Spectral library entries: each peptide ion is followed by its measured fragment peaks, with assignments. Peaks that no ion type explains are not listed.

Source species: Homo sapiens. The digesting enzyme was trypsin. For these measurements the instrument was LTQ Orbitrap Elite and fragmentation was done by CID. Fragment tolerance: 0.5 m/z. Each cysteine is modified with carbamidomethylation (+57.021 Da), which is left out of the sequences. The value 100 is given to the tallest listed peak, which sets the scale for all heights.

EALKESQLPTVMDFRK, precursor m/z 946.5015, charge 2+
450.4 : 17 y3 | 571.3 : 9 b5 | 696.5 : 29 y5 | 786.4 : 11 b7 | 873.9 : 53 b15 2+ | 896.5 : 15 y7 | 899.6 : 13 b8 | 975.5 : 16 y8-H2O
993.6 : 100 y8 | 994.6 : 47 y8 isotope | 1097.7 : 14 b10 | 1106.7 : 38 y9 | 1107.6 : 18 y9 isotope | 1321.8 : 57 y11 | 1322.8 : 21 y11 isotope | 1424.8 : 39 b13-H2O
1442.9 : 67 b13 | 1443.7 : 30 b13 isotope | 1450.8 : 20 y12
Certainty: 99%

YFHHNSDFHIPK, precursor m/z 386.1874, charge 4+
136.1 : 19 immonium Y | 244.2 : 22 y2 | 283.2 : 14 a2 | 311.1 : 7 b2 | 321.3 : 100 y5 2+ | 357.2 : 20 y3 | 393.7 : 5 b6 2+ | 411.3 : 39 y10 3+
422.7 : 9 y7 2+ | 433.9 : 12 b10 3+ | 448.3 : 7 b3 | 451.3 : 66 b7 2+ | 460.5 : 81 y11 3+ | 470.3 : 9 y8-H2O 2+ | 593.4 : 35 b9 2+ | 738.4 : 9 y6-H2O
843.5 : 5 y7
Certainty: 99%